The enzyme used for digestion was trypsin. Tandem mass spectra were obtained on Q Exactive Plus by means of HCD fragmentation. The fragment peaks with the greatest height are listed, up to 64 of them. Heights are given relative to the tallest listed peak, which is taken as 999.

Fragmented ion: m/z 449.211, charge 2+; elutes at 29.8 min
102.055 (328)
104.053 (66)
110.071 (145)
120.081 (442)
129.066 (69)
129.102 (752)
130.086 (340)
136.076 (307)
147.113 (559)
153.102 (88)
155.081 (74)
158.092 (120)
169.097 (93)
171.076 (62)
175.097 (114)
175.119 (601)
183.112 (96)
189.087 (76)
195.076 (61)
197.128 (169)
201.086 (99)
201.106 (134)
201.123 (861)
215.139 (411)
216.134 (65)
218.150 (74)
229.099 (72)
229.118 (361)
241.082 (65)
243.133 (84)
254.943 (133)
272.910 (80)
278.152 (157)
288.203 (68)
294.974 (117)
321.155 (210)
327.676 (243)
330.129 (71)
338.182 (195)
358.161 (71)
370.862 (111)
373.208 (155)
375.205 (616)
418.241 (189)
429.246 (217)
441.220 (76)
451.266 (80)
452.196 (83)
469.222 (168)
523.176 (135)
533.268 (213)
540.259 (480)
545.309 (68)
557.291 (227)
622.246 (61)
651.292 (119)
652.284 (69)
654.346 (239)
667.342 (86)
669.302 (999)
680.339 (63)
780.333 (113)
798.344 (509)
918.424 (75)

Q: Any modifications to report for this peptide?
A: Modifications to report: none.

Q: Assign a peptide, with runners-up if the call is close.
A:
1. VEEAMYR (confidence 99%)

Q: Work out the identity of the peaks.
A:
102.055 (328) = imm(E)
104.053 (66) = imm(M)
110.071 (145) = unassigned
120.081 (442) = unassigned
129.066 (69) = unassigned
129.102 (752) = unassigned
130.086 (340) = unassigned
136.076 (307) = imm(Y)
147.113 (559) = unassigned
153.102 (88) = unassigned
155.081 (74) = unassigned
158.092 (120) = y(1)-NH3
169.097 (93) = unassigned
171.076 (62) = unassigned
175.097 (114) = unassigned
175.119 (601) = y(1)
183.112 (96) = unassigned
189.087 (76) = unassigned
195.076 (61) = unassigned
197.128 (169) = unassigned
201.086 (99) = int. EA
201.106 (134) = unassigned
201.123 (861) = a(2)
215.139 (411) = unassigned
216.134 (65) = unassigned
218.150 (74) = unassigned
229.099 (72) = unassigned
229.118 (361) = b(2)
241.082 (65) = unassigned
243.133 (84) = unassigned
254.943 (133) = unassigned
272.910 (80) = unassigned
278.152 (157) = unassigned
288.203 (68) = unassigned
294.974 (117) = unassigned
321.155 (210) = y(2)-NH3
327.676 (243) = unassigned
330.129 (71) = int. EEA
338.182 (195) = y(2)
358.161 (71) = b(3)
370.862 (111) = unassigned
373.208 (155) = unassigned
375.205 (616) = unassigned
418.241 (189) = unassigned
429.246 (217) = unassigned
441.220 (76) = unassigned
451.266 (80) = unassigned
452.196 (83) = y(3)-NH3
469.222 (168) = y(3)
523.176 (135) = unassigned
533.268 (213) = unassigned
540.259 (480) = y(4)
545.309 (68) = unassigned
557.291 (227) = unassigned
622.246 (61) = unassigned
651.292 (119) = y(5)-H2O
652.284 (69) = unassigned
654.346 (239) = unassigned
667.342 (86) = unassigned
669.302 (999) = y(5)
680.339 (63) = unassigned
780.333 (113) = y(6)-H2O
798.344 (509) = y(6)
918.424 (75) = unassigned